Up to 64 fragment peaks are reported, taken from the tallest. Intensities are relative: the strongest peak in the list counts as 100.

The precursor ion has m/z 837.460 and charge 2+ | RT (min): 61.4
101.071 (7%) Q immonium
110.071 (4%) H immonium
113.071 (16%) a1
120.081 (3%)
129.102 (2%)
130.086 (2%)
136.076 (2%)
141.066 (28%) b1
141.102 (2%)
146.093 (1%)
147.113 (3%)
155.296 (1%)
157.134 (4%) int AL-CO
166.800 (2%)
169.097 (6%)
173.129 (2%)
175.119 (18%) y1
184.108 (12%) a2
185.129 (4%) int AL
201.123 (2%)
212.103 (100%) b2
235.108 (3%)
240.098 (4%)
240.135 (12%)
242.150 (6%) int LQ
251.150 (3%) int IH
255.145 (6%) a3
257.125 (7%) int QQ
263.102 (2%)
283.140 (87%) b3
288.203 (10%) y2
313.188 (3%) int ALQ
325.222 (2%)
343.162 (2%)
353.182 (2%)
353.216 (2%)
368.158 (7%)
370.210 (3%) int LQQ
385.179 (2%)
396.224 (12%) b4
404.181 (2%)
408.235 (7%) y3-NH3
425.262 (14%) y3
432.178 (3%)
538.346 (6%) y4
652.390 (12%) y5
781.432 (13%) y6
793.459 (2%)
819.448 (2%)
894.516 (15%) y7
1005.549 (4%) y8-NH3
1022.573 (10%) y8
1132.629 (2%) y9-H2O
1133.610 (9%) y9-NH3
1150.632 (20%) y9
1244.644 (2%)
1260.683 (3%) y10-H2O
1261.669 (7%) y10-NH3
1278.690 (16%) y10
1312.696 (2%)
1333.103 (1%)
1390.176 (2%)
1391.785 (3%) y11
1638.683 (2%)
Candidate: [Carbamyl]-PAALQQQLENIHLR
Estimated probability: 0.99
Runners-up: none found
PTMs: carbamylation on the N-terminus; Share of listed intensity explained: 85%; Cleavages seen: 13 of 13; From protein: COMM domain-containing protein 10 (COMMD10, Q9Y6G5)

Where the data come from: The sample derives from Homo sapiens. Recorded for this sample: clinical group: histologically normal; time: adult; material: monocytes; extract: basic reversed-phase peptide fractionation; method: basic reversed-phase fractionation, LTQ Orbitrap Velos; fraction: 20. The proteins underwent trypsin digestion. The fragments were produced by HCD.